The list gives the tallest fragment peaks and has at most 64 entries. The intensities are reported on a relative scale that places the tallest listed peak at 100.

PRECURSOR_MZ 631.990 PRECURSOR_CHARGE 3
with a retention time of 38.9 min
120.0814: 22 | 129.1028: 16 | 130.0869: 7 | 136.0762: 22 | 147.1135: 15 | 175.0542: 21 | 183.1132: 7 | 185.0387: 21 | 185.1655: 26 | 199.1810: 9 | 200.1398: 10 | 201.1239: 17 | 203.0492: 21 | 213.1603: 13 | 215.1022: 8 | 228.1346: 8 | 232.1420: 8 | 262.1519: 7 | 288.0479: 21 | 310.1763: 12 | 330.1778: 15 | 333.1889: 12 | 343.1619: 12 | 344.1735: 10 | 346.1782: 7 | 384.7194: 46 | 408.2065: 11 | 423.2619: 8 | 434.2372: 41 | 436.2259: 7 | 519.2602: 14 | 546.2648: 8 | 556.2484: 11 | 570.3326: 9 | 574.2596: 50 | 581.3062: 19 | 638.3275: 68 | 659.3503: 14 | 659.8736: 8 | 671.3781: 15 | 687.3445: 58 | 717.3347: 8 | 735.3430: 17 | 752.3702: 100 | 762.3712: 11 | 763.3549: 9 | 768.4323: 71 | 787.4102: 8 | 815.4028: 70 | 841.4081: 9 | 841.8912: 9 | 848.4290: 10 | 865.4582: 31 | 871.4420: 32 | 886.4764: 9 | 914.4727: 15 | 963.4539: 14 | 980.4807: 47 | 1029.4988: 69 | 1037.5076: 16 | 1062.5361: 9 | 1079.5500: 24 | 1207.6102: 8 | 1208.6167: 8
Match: SRDNTLQVDINGFTTGR [very likely, 90%]
Formula: C78H128N26O29; Intensity explained: 60%; Source protein: Transforming growth factor beta-1 proprotein (TGFB1, P01137); Position in protein: 227-243; Species: Homo sapiens; Measured neutral mass: 1892.948 Da
Peak identities:
m/z 120.0814: Imm-F
m/z 200.1398: int. QV-CO
m/z 215.1022: int. VD
m/z 228.1346: int. QV
m/z 232.1420: y2
m/z 333.1889: y3
m/z 343.1619: int. QVD
m/z 344.1735: b6^2
m/z 408.2065: b7^2
m/z 434.2372: y4
m/z 546.2648: a5
m/z 556.2484: b5-H2O
m/z 574.2596: b5
m/z 581.3062: y5
m/z 638.3275: y6
m/z 659.3503: a6
m/z 687.3445: b6
m/z 735.3430: y7-NH3
m/z 752.3702: y7
m/z 787.4102: a7
m/z 815.4028: b7
m/z 848.4290: y8-NH3
m/z 865.4582: y8
m/z 886.4764: a8
m/z 914.4727: b8
m/z 963.4539: y9-NH3
m/z 980.4807: y9
m/z 1029.4988: b9
m/z 1079.5500: y10
m/z 1207.6102: y11
m/z 1208.6167: y11+i

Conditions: The sample derives from Homo sapiens. Fragment ions were generated by HCD.